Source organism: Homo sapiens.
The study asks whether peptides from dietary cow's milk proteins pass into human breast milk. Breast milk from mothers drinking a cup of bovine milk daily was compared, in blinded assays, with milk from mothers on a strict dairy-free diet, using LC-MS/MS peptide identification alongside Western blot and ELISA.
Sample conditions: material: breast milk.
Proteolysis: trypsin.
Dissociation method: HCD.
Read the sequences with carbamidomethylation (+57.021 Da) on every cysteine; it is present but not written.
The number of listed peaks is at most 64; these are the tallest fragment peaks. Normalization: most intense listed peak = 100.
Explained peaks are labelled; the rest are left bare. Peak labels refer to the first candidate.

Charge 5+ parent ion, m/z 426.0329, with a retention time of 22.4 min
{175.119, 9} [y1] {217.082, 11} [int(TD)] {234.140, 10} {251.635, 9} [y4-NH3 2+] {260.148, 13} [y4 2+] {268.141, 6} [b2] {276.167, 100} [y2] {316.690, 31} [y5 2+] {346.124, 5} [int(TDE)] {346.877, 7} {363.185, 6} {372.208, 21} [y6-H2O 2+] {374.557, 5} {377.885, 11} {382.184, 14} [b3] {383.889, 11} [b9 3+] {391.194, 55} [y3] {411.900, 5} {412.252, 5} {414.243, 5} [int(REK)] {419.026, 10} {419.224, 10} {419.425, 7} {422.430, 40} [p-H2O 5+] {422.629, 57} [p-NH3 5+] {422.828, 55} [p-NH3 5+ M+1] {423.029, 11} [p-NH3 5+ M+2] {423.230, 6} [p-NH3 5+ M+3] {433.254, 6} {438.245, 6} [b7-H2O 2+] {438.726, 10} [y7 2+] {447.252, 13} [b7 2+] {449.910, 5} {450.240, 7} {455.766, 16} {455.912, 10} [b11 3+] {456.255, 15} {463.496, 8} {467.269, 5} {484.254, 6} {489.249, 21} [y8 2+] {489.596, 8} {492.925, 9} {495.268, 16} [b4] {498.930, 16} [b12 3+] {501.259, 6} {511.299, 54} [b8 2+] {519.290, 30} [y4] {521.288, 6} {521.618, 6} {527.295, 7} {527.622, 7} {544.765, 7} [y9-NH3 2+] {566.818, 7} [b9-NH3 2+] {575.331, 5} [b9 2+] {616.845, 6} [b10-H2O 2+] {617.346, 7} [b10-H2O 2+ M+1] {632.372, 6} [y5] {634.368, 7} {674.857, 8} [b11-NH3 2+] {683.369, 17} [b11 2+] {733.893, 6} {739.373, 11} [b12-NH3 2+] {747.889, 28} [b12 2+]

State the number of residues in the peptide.
It contains 17 residues.

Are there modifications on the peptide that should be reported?
Yes, namely cyclisation to pyroglutamate on the N-terminus.

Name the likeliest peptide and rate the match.
1. (-17.03)-QRNILREKQTDEIKDTR: 99%